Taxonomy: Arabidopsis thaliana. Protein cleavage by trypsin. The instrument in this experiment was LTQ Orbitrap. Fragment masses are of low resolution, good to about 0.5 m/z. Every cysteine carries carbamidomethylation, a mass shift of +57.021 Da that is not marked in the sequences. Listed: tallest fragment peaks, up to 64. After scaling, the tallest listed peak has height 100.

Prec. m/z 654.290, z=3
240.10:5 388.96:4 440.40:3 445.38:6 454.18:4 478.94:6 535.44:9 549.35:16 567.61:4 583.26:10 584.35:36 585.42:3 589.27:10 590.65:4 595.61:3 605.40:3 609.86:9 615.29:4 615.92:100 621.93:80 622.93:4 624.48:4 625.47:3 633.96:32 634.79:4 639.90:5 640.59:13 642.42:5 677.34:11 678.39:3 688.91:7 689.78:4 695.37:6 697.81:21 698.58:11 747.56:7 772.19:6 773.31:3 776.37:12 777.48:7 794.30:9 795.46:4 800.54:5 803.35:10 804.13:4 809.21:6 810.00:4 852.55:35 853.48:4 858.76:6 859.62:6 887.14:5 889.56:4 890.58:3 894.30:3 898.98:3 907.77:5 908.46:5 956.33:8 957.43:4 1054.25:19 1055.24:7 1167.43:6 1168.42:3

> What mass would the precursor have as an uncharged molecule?
With 1.00728 as the proton mass, (m/z − 1.00728) × 3 = 1959.848 Da.

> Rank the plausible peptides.
EKPLVQVLS[+79.9663]DDDS[+79.9663]EVK
Chance of being right: 0.99

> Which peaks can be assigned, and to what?
| m/z | ion |
|---|---|
| 772.19 | y6 |
| 887.14 | y7 |
| 1054.25 | y8 |
| 1167.43 | y9 |
| 584.35 | y9^2 |
| 633.96 | y10^2 |
| 697.81 | y11^2 |
| 852.55 | y14^2 |
| 695.37 | b6 |
| 956.33 | y8-98 |
| 535.44 | y9-98^2 |
| 803.35 | y14-98^2 |
| 240.10 | b2-18 |
| 549.35 | b5-18 |
| 677.34 | b6-18 |
| 776.37 | b7-18 |
| 889.56 | b8-18 |
| 794.30 | b7 or b13^2 |
| 621.93 | p-98^3 |
| 773.31 | y6 isotope |
| 957.43 | y8-98 isotope |
| 1055.24 | y8 isotope |

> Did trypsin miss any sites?
Zero.